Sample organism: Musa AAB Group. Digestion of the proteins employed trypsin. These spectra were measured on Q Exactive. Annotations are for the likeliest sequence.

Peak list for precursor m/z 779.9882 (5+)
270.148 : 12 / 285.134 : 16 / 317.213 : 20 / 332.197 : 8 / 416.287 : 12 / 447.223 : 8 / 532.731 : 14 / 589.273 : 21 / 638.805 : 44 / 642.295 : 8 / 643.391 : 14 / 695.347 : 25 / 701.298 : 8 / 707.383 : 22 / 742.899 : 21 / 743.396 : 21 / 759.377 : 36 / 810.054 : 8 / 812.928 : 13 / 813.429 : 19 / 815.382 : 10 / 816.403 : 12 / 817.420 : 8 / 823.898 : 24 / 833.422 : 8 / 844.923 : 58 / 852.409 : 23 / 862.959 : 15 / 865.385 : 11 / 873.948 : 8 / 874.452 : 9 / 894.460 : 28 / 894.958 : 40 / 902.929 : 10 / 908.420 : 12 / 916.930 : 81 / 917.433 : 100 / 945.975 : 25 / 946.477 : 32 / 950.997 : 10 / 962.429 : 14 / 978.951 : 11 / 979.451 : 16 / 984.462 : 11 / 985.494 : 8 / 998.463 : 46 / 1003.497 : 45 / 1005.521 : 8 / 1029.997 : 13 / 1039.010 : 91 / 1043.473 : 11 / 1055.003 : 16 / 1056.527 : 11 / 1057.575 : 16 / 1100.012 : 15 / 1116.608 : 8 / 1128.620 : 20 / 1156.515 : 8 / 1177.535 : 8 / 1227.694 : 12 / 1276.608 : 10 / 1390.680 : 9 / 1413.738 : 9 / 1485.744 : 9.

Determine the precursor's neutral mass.
3894.905 Da = 5 × (m/z − 1.00728).

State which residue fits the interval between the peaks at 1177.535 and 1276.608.
The difference is 99.073, which corresponds to valine (V), residue mass 99.068.

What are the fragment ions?
* 917.43 = b18(2+) 13C
* 916.93 = b18(2+)
* 844.92 = y17(2+)
* 998.46 = b19(2+)
* 638.81 = b13(2+)
* 894.96 = y18(2+) 13C
* 759.38 = b15(2+)
* 894.46 = y18(2+)
* 695.35 = b14(2+)
* 823.90 = b16(2+)
* 852.41 = b17(2+)
* 707.38 = y14(2+)
* 743.40 = y15(2+) 13C
* 589.27 = b12(2+)
* 742.90 = y15(2+)
* 1128.62 = y11
* 813.43 = y17-CH4SO(2+) 13C
* 1055.00 = b20(2+)
* 1057.58 = y10
* 285.13 = b2
* 532.73 = b11(2+)
* 812.93 = y17-CH4SO(2+)
* 908.42 = b18-NH3(2+)
* 416.29 = y4
* 951.00 = y19(2+)
* 1276.61 = b13
* 815.38 = b16-NH3(2+)
* 1413.74 = y14
* 1177.54 = b12
* 701.30 = b8

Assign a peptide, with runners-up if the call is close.
HFGGSGGTPHEIVLQEGEYLVGM(+15.99)AGEVANYHGAVVLGK [99%]

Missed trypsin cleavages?
Count: 0.

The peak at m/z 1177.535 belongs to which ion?
The ion b12 accounts for m/z 1177.535: the first 12 residues (HFGGSGGTPHEI), charge 1+.

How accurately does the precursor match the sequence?
The calculated m/z equals 779.9873; accordingly, the error equals +1.2 ppm.